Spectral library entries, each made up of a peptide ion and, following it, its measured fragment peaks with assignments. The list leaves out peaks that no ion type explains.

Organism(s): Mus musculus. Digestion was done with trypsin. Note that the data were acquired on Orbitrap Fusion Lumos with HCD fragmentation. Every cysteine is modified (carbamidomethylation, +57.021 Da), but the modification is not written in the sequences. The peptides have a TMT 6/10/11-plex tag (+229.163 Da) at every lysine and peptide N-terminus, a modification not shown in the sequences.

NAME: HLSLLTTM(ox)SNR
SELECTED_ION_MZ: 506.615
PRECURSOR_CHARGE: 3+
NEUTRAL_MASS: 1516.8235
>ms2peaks
(158.092,3) = y1-NH3+
(173.128,6) = int LS-CO
(175.119,9) = y1+
(184.118,4) = b1++
(201.123,3) = int LS
(230.170,17) = cleaved tag
(240.660,6) = b2++
(272.135,4) = y2-NH3+
(275.171,45) = b3-H2O++
(284.176,42) = b3++
(289.162,4) = y2+
(312.642,3) = y5++
(331.713,9) = b4-H2O++
(339.234,9) = a1+
(340.718,8) = b4++
(359.168,5) = y3-NH3+
(367.229,70) = b1+
(376.194,18) = y3+
(452.318,4) = a2+
(459.231,22) = y4-CH4SO+
(480.313,32) = b2+
(523.229,16) = y4+
(539.350,7) = a3+
(549.335,56) = b3-H2O+
(560.279,43) = y5-CH4SO+
(567.345,100) = b3+
(624.276,21) = y5+
(652.434,18) = a4+
(661.326,91) = y6-CH4SO+
(662.418,25) = b4-H2O+
(680.429,53) = b4+
(725.324,33) = y6+
(774.410,34) = y7-CH4SO+
(793.512,9) = b5+
(838.408,9) = y7+
(887.493,8) = y8-CH4SO+
(974.526,3) = y9-CH4SO+
Conf.: secure

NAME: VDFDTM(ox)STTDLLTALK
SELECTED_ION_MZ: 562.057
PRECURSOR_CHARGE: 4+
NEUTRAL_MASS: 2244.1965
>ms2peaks
(120.081,12) = Imm-F
(145.097,10) = int TA-CO
(171.076,4) = int ST-H2O
(173.092,5) = int TA
(189.087,5) = int ST
(199.071,4) = int DT-H2O
(201.123,6) = int DL-CO
(217.082,3) = int DT
(229.118,3) = int DL
(230.170,19) = cleaved tag
(329.239,5) = b1+
(376.276,100) = y1+
(405.162,5) = int STTD
(444.265,18) = b2+
(489.360,70) = y2+
(560.397,34) = y3+
(591.334,10) = b3+
(643.435,3) = y4-H2O+
(661.445,34) = y4+
(706.361,52) = b4+
(756.518,8) = y5-H2O+
(774.525,3) = y5+
(789.397,23) = b5-H2O+
(807.409,26) = b5+
(890.446,6) = b6-CH4SO+
(936.436,4) = b6-H2O+
(954.443,14) = b6+
(1023.467,3) = b7-H2O+
(1041.473,4) = b7+
(1294.597,5) = b10-CH4SO+
(1295.604,5) = b10-CH4SO+ iso1
(1358.599,6) = b10+
Conf.: secure

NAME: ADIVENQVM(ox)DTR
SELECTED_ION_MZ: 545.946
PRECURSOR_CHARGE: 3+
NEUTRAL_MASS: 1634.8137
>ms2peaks
(158.092,2) = y1-NH3+
(175.119,7) = y1+
(226.082,12) = int EN-H2O
(230.170,2) = cleaved tag
(243.109,4) = int NQ
(244.093,2) = int EN
(259.140,4) = y2-NH3+
(276.167,65) = y2+
(301.207,3) = b1+
(391.194,6) = y3+
(416.234,91) = b2+
(474.231,16) = y4-CH4SO+
(501.323,11) = a3+
(529.318,100) = b3+
(538.229,17) = y4+
(573.299,19) = y5-CH4SO+
(600.392,8) = a4+
(628.387,58) = b4+
(637.297,13) = y5+
(701.357,8) = y6-CH4SO+
(729.434,5) = a5+
(748.329,3) = y6-NH3+
(757.429,32) = b5+
(765.356,3) = y6+
(815.400,13) = y7-CH4SO+
(871.471,9) = b6+
(879.399,3) = y7+
(944.442,7) = y8-CH4SO+
(982.504,3) = b7-NH3+
(991.415,2) = y8-NH3+
(999.530,3) = b7+
(1008.440,2) = y8+
Conf.: secure

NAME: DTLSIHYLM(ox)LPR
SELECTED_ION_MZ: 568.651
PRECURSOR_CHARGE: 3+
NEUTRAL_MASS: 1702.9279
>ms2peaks
(136.076,8) = Imm-Y
(158.092,3) = y1-NH3+
(175.119,9) = y1+
(230.170,8) = cleaved tag
(249.160,2) = int YL-CO
(255.145,18) = y2-NH3+
(272.172,8) = y2+
(273.135,9) = int HY-CO
(277.154,2) = int YL
(301.129,8) = int HY
(345.197,7) = b1+
(385.256,5) = y3+
(418.250,3) = a2+
(441.253,6) = y7-CH4SO++
(446.245,18) = b2+
(448.756,15) = b6++
(468.293,18) = y4-CH4SO+
(473.252,4) = y7++
(530.287,8) = b7++
(531.334,7) = a3+
(532.291,5) = y4+
(547.318,4) = precursor-CH4SO+++
(559.329,26) = b3+
(581.377,46) = y5-CH4SO+
(586.830,3) = b8++
(618.366,14) = a4+
(628.350,45) = b4-H2O+
(645.375,13) = y5+
(646.361,100) = b4+
(731.449,18) = a5+
(741.434,25) = b5-H2O+
(744.440,80) = y6-CH4SO+
(759.444,54) = b5+
(808.438,18) = y6+
(881.498,21) = y7-CH4SO+
(896.501,3) = b6+
(945.497,5) = y7+
(994.583,3) = y8-CH4SO+
(1081.613,4) = y9-CH4SO+
Conf.: secure

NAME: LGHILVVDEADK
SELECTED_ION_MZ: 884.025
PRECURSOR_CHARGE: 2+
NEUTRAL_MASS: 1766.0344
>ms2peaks
(230.170,100) = cleaved tag
(308.172,8) = int GHI
(315.260,10) = a1+
(343.255,14) = b1+
(376.276,67) = y1+
(400.276,20) = b2+
(491.303,12) = y2+
(509.341,18) = a3+
(537.336,40) = b3+
(562.340,10) = y3+
(622.424,9) = a4+
(650.420,27) = b4+
(691.383,15) = y4+
(763.504,26) = b5+
(806.408,11) = y5+
(862.574,10) = b6+
(905.478,13) = y6+
(961.641,5) = b7+
(1004.547,25) = y7+
(1076.672,8) = b8+
(1117.632,21) = y8+
(1118.635,26) = y8+ iso1
(1230.715,5) = y9+
Conf.: secure

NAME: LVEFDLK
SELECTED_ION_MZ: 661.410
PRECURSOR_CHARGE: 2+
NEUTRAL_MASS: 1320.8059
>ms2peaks
(120.081,14) = Imm-F
(229.118,4) = int VE
(230.170,100) = cleaved tag
(315.260,31) = a1+
(343.255,52) = b1+
(376.276,48) = y1+
(414.328,7) = a2+
(442.323,28) = b2+
(489.360,80) = y2+
(543.371,8) = a3+
(571.366,38) = b3+
(604.388,17) = y3+
(652.406,4) = precursor-H2O++
(690.438,9) = a4+
(718.434,12) = b4+
(751.456,28) = y4+
(833.461,91) = b5+
(862.487,5) = y5-H2O+
(880.498,31) = y5+
(918.551,3) = a6+
(946.545,13) = b6+
(979.567,40) = y6+
Conf.: secure